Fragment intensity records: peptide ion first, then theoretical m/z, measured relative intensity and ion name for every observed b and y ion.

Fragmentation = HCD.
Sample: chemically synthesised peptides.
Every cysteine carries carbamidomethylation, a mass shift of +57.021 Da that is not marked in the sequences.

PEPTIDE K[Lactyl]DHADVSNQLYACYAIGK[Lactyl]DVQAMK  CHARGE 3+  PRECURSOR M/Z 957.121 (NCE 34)
	147.113: 0.285 = y1+
	278.153: 0.199 = y2+
	316.150: 0.056 = b2+
	349.190: 0.260 = y3+
	470.212: 0.160 = b8++
	477.249: 0.208 = y4+
	534.241: 0.489 = b9++
	576.317: 0.223 = y5+
	590.783: 0.216 = b10++
	639.273: 0.156 = b5+
	672.315: 0.110 = b11++
	691.344: 0.169 = y6+
	707.833: 0.059 = b12++
	738.342: 0.438 = b6+
	825.374: 0.238 = b7+
	891.460: 0.103 = y7+
	939.417: 0.208 = b8+
	948.482: 1.000 = y8+
	1061.566: 0.355 = y9+
	1067.475: 0.495 = b9+
	1132.603: 0.340 = y10+
	1180.559: 0.490 = b10+
	1209.077: 0.490 = y21++
	1295.666: 0.110 = y11+
	1343.623: 0.145 = b11+
	1414.660: 0.175 = b12+

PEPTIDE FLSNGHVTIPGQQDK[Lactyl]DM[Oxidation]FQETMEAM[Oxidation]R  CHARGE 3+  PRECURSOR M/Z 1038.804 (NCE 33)
	175.119: 0.295 = y1+
	261.160: 0.071 = b2+
	322.154: 0.117 = y2+
	393.191: 0.288 = y3+
	522.234: 0.289 = y4+
	653.267: 0.221 = y10++
	653.275: 0.221 = y5+
	656.315: 0.368 = b6+
	754.322: 0.390 = y6+
	755.383: 0.425 = b7+
	856.431: 0.624 = b8+
	883.365: 0.462 = y7+
	969.515: 1.000 = b9+
	978.960: 0.049 = b17++
	1011.423: 0.364 = y8+
	1073.448: 0.091 = y17++
	1158.492: 0.272 = y9+
	1251.648: 0.095 = b12+
	1305.527: 0.069 = y10+
	1379.707: 0.057 = b13+
	1420.554: 0.112 = y11+
	1494.734: 0.057 = b14+

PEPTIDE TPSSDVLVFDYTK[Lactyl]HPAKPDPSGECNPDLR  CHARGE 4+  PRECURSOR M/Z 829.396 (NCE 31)
	175.119: 0.106 = y1+
	199.108: 0.357 = b2+
	202.119: 0.008 = y3++
	286.140: 0.080 = b3+
	288.203: 1.000 = y2+
	373.172: 0.064 = b4+
	403.230: 0.041 = y3+
	488.199: 0.147 = b5+
	500.283: 0.098 = y4+
	587.267: 0.149 = b6+
	614.326: 0.070 = y5+
	700.351: 0.111 = b7+
	763.375: 0.044 = b13++
	799.420: 0.056 = b8+
	804.729: 0.039 = b22+++
	826.888: 0.024 = y15++
	831.904: 0.005 = b14++
	839.389: 0.018 = y21+++
	946.488: 0.031 = b9+
	960.420: 0.046 = y8+
	971.452: 0.004 = b26+++
	995.476: 0.019 = y17++
	1039.493: 0.009 = y27+++
	1046.000: 0.015 = y18++
	1061.515: 0.050 = b10+
	1086.036: 0.047 = b19++
	1134.563: 0.013 = b20++
	1224.578: 0.024 = b11+
	1271.111: 0.016 = b23++
	1514.188: 0.003 = b27++
	1515.219: 0.005 = y26++
	1525.742: 0.011 = b13+

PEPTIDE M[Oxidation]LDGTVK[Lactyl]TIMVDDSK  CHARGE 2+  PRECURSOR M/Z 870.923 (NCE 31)
	147.113: 0.333 = y1+
	234.145: 0.665 = y2+
	261.127: 0.958 = b2+
	349.172: 0.257 = y3+
	376.154: 0.468 = b3+
	433.175: 0.077 = b4+
	464.199: 0.704 = y4+
	524.273: 0.020 = b9++
	534.223: 0.178 = b5+
	554.781: 0.022 = y9++
	563.267: 0.354 = y5+
	604.316: 0.023 = y10++
	633.291: 0.098 = b6+
	639.328: 0.010 = b11++
	694.308: 0.897 = y6+
	754.355: 0.017 = b13++
	807.392: 0.431 = y7+
	833.407: 0.077 = b7+
	908.439: 1.000 = y8+
	934.455: 0.028 = b8+
	1108.555: 0.972 = y9+
	1178.580: 0.030 = b10+
	1207.624: 0.336 = y10+
	1308.672: 0.102 = y11+
	1365.693: 0.305 = y12+
	1480.720: 0.383 = y13+
	1593.804: 0.013 = y14+
	1594.734: 0.004 = b14+

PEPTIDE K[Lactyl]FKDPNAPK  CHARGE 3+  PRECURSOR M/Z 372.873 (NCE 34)
	147.113: 0.504 = y1+
	244.166: 1.000 = y2+
	263.653: 0.046 = y5++
	296.160: 0.158 = b4++
	315.203: 0.307 = y3+
	344.687: 0.057 = b5++
	348.192: 0.203 = b2+
	385.214: 0.062 = y7++
	401.708: 0.065 = b6++
	429.246: 0.153 = y4+
	476.287: 0.065 = b3+
	526.298: 0.369 = y5+
	591.314: 0.739 = b4+
	641.325: 0.191 = y6+
	769.420: 0.052 = y7+

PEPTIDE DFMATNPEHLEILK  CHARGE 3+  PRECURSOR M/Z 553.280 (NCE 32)
	147.113: 1.000 = y1+
	187.144: 0.067 = y3++
	260.197: 0.178 = y2+
	263.103: 0.752 = b2+
	373.281: 0.056 = y3+
	394.143: 0.129 = b3+
	441.258: 0.025 = y7++
	465.180: 0.014 = b4+
	489.785: 0.398 = y8++
	502.324: 0.089 = y4+
	522.216: 0.039 = b9++
	546.806: 0.216 = y9++
	566.228: 0.009 = b5+
	597.330: 0.111 = y10++
	615.408: 0.045 = y5+
	632.848: 0.347 = y11++
	643.280: 0.003 = b11++
	698.369: 0.462 = y12++
	752.466: 0.196 = y6+
	771.903: 0.037 = y13++
	881.509: 0.010 = y7+
	978.562: 0.639 = y8+
	1092.605: 0.115 = y9+
	1193.652: 0.023 = y10+

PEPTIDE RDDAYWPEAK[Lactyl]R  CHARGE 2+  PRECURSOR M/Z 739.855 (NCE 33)
	175.119: 0.848 = y1+
	272.135: 0.215 = b2+
	375.235: 0.124 = y2+
	387.162: 1.000 = b3+
	446.272: 0.393 = y3+
	458.199: 0.105 = b4+
	621.263: 0.167 = b5+
	672.367: 0.462 = y5+
	807.342: 0.527 = b6+
	858.447: 0.197 = y6+
	1021.510: 0.154 = y7+
	1033.437: 0.415 = b8+
	1092.547: 0.972 = y8+
	1104.474: 0.176 = b9+
	1207.574: 0.236 = y9+
	1304.591: 0.295 = b10+
	1322.601: 0.280 = y10+

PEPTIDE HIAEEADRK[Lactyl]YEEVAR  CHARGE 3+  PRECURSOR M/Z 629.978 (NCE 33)
	175.119: 0.102 = y1+
	246.156: 0.012 = y2+
	251.150: 0.184 = b2+
	322.187: 0.011 = b3+
	345.224: 0.040 = y3+
	451.230: 0.007 = b4+
	461.723: 0.005 = b8++
	474.267: 0.034 = y4+
	561.799: 0.111 = y8++
	603.310: 0.019 = y5+
	643.312: 0.004 = b10++
	651.310: 0.005 = b6+
	654.831: 0.055 = y10++
	707.833: 0.006 = b11++
	719.352: 0.064 = y11++
	766.373: 0.028 = y6+
	772.355: 0.016 = b12++
	783.873: 0.079 = y12++
	819.392: 1.000 = y13++
	821.889: 0.004 = b13++
	875.934: 0.385 = y14++
	922.438: 0.008 = b8+
	966.489: 0.023 = y7+

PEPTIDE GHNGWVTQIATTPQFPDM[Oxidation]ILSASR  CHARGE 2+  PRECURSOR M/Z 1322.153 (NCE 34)
	175.119: 0.467 = y1+
	195.088: 0.910 = b2+
	309.131: 0.517 = b3+
	333.188: 0.182 = y3+
	366.152: 0.653 = b4+
	420.220: 0.275 = y4+
	533.304: 0.195 = y5+
	552.231: 0.771 = b5+
	651.300: 1.000 = b6+
	752.347: 0.192 = b7+
	793.424: 0.388 = y7+
	880.406: 0.504 = b8+
	993.490: 0.359 = b9+
	1005.503: 0.306 = y9+
	1064.527: 0.188 = b10+
	1377.683: 0.629 = y12+
	1579.778: 0.222 = y14+
	1650.816: 0.327 = y15+

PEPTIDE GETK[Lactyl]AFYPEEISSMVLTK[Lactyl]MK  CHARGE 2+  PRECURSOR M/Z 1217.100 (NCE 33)
	147.113: 0.064 = y1+
	187.071: 0.116 = b2+
	278.153: 0.102 = y2+
	288.119: 0.070 = b3+
	478.269: 0.198 = y3+
	488.235: 0.070 = b4+
	559.272: 0.162 = b5+
	579.317: 0.304 = y4+
	692.401: 0.307 = y5+
	706.341: 0.089 = b6+
	782.902: 0.051 = y13++
	791.470: 0.183 = y6+
	864.433: 0.054 = y14++
	869.404: 0.070 = b7+
	922.510: 0.083 = y7+
	1009.542: 0.109 = y8+
	1096.574: 0.268 = y9+
	1209.658: 0.113 = y10+
	1338.701: 0.045 = y11+
	1467.743: 0.044 = y12+
	1564.796: 1.000 = y13+
	1727.859: 0.234 = y14+
	1874.928: 0.102 = y15+

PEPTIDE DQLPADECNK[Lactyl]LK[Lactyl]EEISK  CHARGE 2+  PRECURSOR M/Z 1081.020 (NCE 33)
	147.113: 0.062 = y1+
	234.145: 0.249 = y2+
	244.093: 1.000 = b2+
	347.229: 0.173 = y3+
	357.177: 0.120 = b3+
	476.271: 0.105 = y4+
	605.314: 0.144 = y5+
	805.430: 0.198 = y6+
	918.514: 0.149 = y7+
	1118.630: 0.066 = y8+
	1232.673: 0.060 = y9+

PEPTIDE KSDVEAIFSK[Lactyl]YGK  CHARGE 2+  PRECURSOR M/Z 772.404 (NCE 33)
	147.113: 0.136 = y1+
	204.134: 0.250 = y2+
	216.134: 0.094 = b2+
	331.161: 0.157 = b3+
	367.198: 0.359 = y3+
	430.230: 0.053 = b4+
	493.271: 0.116 = y8++
	559.272: 0.036 = b5+
	567.314: 0.159 = y4+
	630.309: 0.156 = b6+
	654.346: 0.204 = y5+
	743.393: 0.132 = b7+
	801.414: 0.233 = y6+
	890.462: 0.032 = b8+
	914.498: 0.104 = y7+
	977.494: 0.065 = b9+
	985.535: 0.127 = y8+
	1114.578: 0.073 = y9+
	1177.610: 1.000 = b10+
	1415.705: 0.038 = y12+

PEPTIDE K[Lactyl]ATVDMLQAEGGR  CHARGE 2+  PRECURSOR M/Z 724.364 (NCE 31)
	175.119: 0.117 = y1+
	232.140: 0.036 = y2+
	272.160: 0.902 = b2+
	289.162: 0.392 = y3+
	359.676: 0.005 = b6++
	373.208: 0.753 = b3+
	416.218: 0.032 = b7++
	418.204: 0.130 = y4+
	431.216: 0.045 = y8++
	472.277: 0.032 = b4+
	480.247: 0.045 = b8++
	488.729: 0.016 = y9++
	489.242: 0.367 = y5+
	580.287: 0.022 = b10++
	587.304: 0.103 = b5+
	617.300: 0.428 = y6+
	718.344: 0.026 = b6+
	730.384: 0.397 = y7+
	831.428: 0.040 = b7+
	861.425: 0.529 = y8+
	959.487: 0.001 = b8+
	976.452: 1.000 = y9+
	1075.520: 0.477 = y10+
	1159.566: 0.059 = b10+
	1176.568: 0.970 = y11+
	1247.605: 0.323 = y12+